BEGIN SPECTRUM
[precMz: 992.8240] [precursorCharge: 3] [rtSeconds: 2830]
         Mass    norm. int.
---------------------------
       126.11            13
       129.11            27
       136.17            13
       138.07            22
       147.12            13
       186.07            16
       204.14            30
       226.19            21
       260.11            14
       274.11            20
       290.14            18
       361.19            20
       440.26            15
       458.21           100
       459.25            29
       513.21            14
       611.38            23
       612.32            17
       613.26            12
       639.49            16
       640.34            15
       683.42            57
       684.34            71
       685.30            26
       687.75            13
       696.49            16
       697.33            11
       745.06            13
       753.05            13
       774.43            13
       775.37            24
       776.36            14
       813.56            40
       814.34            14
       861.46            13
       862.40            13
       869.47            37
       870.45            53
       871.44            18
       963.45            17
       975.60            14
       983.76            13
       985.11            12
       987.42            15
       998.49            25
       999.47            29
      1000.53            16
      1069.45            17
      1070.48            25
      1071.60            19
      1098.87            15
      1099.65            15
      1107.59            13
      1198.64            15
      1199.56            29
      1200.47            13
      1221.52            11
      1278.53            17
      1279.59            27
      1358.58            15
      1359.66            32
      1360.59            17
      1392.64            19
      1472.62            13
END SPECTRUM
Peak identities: 458.21 = y4; 684.34 = y6; 870.45 = y8; 813.56 = y7; 869.47 = y16-H2O++; 1359.66 = y12; 999.47 = y9; 459.25 = y4 isotope; 1199.56 = y11; 129.11 = y1-H2O; 685.30 = y6 isotope; 998.49 = y19-H2O++; 1070.48 = y10; 775.37 = b7; 611.38 = b12++; 226.19 = b2; 361.19 = y3; 1071.60 = y10 isotope; 871.44 = y8 isotope; 1278.53 = b13; 963.45 = b9; 1360.59 = y12 isotope; 1000.53 = y9 isotope; 696.49 = b14++; 440.26 = y4-H2O; 513.21 = b5; 260.11 = y2; 776.36 = b7 isotope; 147.12 = y1; 1200.47 = y11 isotope; 862.40 = b8; 753.05 = b15++; 1472.62 = y13; 1107.59 = b11; 136.17 = Y immonium; 1221.52 = b12
Proposed peptide: KPQ[Deamidated]SAVYSTGSNGILLC[Carbamidomethyl]EAEGEPQ[Deamidated]PTIK
Confidence: fair
Other candidates: KPQ[Deamidated]SAVYSTGSNGILLC[Carbamidomethyl]EAEGEPQPTIK picked at isotope +1 (speculative); KPQ[Deamidated]SAVYSTGSN[Deamidated]GILLC[Carbamidomethyl]EAEGEPQPTIK (speculative)
Taxon: Homo sapiens
Neutral mass: 2975.450 Da

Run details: The specimen is from Homo sapiens. Sample conditions: material: cerebrospinal fluid; clinical group: non-pregnant. Digestion: trypsin. For these measurements the instrument was Orbitrap Fusion Lumos and fragmentation was done by HCD. MS2 resolution: low (0.5 m/z tolerance).